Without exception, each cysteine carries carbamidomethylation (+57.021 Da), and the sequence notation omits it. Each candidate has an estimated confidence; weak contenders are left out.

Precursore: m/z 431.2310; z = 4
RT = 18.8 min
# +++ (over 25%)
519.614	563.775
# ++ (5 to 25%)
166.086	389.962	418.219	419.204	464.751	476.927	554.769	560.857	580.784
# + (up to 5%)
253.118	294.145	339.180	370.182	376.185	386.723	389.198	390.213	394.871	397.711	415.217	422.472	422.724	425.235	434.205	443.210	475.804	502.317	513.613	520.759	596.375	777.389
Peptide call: KGTGGRNTGVSGRTVQF [strong, 90%]
PTMs: none; Error: -1.2 ppm; Matched intensity: 52%; Bonds covered: 5 of 16; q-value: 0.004; Measured neutral mass: 1720.895 Da; Residues whose order the peaks leave open: K1-G9, G12-V15
Peak assignments: y1 166.086; y2 294.145; b11(3+) 339.180; y3-NH3 376.185; y7-NH3(2+) 389.198; y7(2+) 397.711; b9(2+) 415.217; b10(2+) 464.751; b15(3+) 476.927; b16(3+) 519.614; y7-NH3 777.389

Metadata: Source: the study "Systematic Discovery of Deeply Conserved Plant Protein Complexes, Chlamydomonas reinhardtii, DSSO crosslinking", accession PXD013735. The sample was sourced from Chlamydomonas reinhardtii. The sample: run type: fraction series; strain: UTEX 90; material: whole-cell native extract; treatment: DSSO crosslinking (0.5 mM, 1 hour); extract: size exclusion chromatography fraction of native extract; fraction: SEC fraction 16. enzyme=chymotrypsin. Run on Orbitrap Fusion Lumos, fragmented with CID.